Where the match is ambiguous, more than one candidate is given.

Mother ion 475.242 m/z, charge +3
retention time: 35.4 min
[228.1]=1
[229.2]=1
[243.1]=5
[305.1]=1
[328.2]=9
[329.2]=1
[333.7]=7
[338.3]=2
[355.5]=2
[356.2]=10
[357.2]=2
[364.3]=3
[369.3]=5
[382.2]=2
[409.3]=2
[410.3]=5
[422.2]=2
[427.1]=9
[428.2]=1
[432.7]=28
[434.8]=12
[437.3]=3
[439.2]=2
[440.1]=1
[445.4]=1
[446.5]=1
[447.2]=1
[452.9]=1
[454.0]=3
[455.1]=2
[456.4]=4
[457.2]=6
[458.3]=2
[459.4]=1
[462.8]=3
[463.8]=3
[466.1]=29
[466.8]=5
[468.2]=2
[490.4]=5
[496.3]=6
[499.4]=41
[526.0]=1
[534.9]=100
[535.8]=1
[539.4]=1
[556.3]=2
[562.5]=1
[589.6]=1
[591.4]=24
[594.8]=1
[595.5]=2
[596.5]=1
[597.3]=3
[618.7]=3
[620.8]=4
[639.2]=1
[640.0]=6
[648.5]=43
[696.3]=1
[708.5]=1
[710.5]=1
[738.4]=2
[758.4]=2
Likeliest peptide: GANLAEMAGHPSLR
Assignment confidence: 99%
Calculated monoisotopic mass: 1422.7038 Da | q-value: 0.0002 | Observed mass: 1422.704 Da
Fragment ions:
mz,ion
243.1,b3
328.2,a4
356.2,b4
357.2,b4 M+1
369.3,y7 2+
427.1,b5
428.2,b5 M+1
432.7,y12 3+
434.8,y8 2+
499.4,y9 2+
534.9,y10 2+
591.4,y11 2+
648.5,y12 2+
758.4,b8

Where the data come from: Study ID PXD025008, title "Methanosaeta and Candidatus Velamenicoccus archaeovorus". Sample details: run type: fraction series; organism: Methanosaeta and Candidatus Velamenicoccus archaeovorus (enrichment culture); material: cells; medium: methanogenic medium with limonene as carbon source; extract: 10 000 S pellet (10kS cells); fraction: gel slice 01. Digested with trypsin. MS2 spectra: CID, acquired on LTQ Orbitrap Velos. MS2 resolution: low (0.5 m/z tolerance).